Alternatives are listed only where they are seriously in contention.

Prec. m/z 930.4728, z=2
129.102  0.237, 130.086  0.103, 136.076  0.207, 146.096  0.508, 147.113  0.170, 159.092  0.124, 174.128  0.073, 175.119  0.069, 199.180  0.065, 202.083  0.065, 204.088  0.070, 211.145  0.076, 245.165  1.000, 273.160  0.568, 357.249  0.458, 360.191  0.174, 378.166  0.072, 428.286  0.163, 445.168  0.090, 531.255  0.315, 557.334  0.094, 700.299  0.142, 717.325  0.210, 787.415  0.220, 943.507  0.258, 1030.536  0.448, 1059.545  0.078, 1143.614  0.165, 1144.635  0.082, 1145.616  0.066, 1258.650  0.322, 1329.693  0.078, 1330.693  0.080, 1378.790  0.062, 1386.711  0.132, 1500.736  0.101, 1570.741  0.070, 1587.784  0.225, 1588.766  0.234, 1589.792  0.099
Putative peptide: [Delta:H(2)C(2)]-VFSNGADLSGVTEEAPLK
Estimated confidence: likely
Observed mass: 1858.931 Da
Assignments: 245.165 a2, 273.160 b2, 357.249 y3, 1030.536 y10, 1258.650 y12, 531.255 b5, 943.507 y9, 129.102 y1-H2O, 1587.784 y16, 787.415 y7, 717.325 b7, 360.191 b3, 147.113 y1, 1143.614 y11, 428.286 y4, 700.299 b7-NH3, 1386.711 y14, 130.086 y1-NH3, 1500.736 y15, 557.334 y5, 1330.693 y13 M+1, 1329.693 y13, 211.145 int(PL), 1570.741 y16-NH3, 202.083 int(SN)

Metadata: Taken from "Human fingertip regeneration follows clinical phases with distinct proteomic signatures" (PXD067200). The analysed material came from Homo sapiens. Conditions of this sample: material: wound fluid; clinical group: fingertip amputation wound; treatment: silicone finger cap. The proteins were cleaved with trypsin. MS used: Q Exactive HF.